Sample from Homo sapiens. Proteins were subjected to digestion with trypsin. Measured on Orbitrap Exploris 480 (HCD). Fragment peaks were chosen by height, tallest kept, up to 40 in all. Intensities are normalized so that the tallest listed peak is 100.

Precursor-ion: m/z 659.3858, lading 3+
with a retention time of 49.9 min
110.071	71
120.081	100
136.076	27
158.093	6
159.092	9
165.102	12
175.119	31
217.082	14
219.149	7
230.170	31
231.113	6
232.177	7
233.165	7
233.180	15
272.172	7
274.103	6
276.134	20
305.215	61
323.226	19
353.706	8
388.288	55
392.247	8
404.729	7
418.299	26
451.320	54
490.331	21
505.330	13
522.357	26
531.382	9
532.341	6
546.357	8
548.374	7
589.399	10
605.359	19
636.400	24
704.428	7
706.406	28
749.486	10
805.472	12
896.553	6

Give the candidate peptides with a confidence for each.
TDGK(tmtpro)VFQFLNAK(tmtpro)
Certainty: 99%

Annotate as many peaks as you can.
y1+	451.320
y2+	522.357
y3+	636.400
y4+	749.486
y5+	896.553
b2+	217.082
b3+	274.103
b4+	706.406
b4++	353.706
b5+	805.472
y2-NH3+	505.330
int(GK(tmtpro)V)	589.399
int(DGK(tmtpro))	605.359
int(DGK(tmtpro)V)	704.428
imm F	120.081
whole tag	305.215